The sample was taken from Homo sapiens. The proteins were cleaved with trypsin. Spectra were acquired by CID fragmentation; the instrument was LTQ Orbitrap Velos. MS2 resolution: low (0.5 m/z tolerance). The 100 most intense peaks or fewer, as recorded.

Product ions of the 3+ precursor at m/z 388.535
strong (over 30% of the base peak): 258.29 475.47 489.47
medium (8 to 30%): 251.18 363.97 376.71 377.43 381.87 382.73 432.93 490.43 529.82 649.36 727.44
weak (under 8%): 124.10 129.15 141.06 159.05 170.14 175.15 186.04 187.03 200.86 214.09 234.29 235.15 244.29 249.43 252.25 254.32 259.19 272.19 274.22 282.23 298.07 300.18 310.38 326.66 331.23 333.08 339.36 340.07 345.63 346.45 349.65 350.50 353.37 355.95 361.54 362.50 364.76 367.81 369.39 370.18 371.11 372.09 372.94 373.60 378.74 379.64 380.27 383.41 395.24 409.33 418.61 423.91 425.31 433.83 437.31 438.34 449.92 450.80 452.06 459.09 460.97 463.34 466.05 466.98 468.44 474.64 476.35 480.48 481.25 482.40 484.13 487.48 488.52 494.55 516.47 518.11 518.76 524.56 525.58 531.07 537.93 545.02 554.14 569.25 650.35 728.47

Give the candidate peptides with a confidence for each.
GELHPDDRPK, 99%

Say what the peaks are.
a2 = 159.05, b2 = 187.03, y4^2+ = 258.29, a3 = 272.19, y7^2+ = 432.93, b4 = 437.31, b4 13C = 438.34, y8^2+ = 489.47, b6 = 649.36, b6 13C = 650.35, y6 = 727.44, y6 13C = 728.47